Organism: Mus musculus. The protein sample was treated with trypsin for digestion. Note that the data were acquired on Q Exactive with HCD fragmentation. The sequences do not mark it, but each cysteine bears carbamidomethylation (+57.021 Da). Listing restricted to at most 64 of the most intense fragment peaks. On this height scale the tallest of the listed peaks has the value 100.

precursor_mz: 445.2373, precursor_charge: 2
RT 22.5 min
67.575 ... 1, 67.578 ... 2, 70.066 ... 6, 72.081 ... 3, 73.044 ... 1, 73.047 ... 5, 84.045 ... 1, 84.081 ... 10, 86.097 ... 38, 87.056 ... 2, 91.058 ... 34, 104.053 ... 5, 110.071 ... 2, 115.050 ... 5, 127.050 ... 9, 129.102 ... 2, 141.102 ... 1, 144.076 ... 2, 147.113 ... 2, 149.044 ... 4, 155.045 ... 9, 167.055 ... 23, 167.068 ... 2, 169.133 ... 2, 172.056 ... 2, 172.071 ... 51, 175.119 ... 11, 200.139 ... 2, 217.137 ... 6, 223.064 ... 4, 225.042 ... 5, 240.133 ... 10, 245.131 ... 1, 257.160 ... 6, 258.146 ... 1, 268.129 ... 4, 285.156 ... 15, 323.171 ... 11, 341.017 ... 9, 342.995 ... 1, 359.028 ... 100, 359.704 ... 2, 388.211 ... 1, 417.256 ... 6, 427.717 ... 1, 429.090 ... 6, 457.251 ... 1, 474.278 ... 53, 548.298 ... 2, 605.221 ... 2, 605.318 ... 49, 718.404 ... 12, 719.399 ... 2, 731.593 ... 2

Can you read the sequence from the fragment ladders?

For the precursor at m/z 445.2373 in charge state 2+, the neutral mass is 888.460 Da.

y series, read from the C-terminus, starting from water plus a proton (19.018):
y1 175.119: +156.101 = R
y(n) 417.256: +242.137 = possibly E + L/I, or K + N
y(n) 474.278: +57.022 = G
y(n) 605.318: +131.040 = M
y(n) 718.404: +113.086 = L/I
How far from the last y ion to MH+? 171.06 = possibly G + N

Starting from a proton (1.007), the b series reads from the N-terminus:
b2 172.071: +171.064 = possibly G + N
b3 285.156: +113.085 = L/I

The steps fix [gap 171.064]LMG[gap 242.137]R, where a mass stands for residues that they leave open. L is written for L/I.

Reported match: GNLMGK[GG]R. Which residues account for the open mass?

Gap 171.064 -> GN (171.064)
Gap 242.137 -> K[GG] (242.138)
Its calculated mass is 888.460 Da, and the precursor gives 888.460.

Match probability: 99%
Interpreted peaks: {"y1": 175.119, "y2": 417.256, "y3": 474.278, "y4": 605.318, "y5": 718.404, "y5++": 359.704, "b2": 172.071, "b3": 285.156, "y3-NH3": 457.251, "b2-NH3": 155.045, "b3-NH3": 268.129, "a2": 144.076, "a3": 257.160, "int LM-CO": 217.137, "int LM": 245.131, "imm(L/I)": 86.097, "imm(N)": 87.056, "imm(M)": 104.053}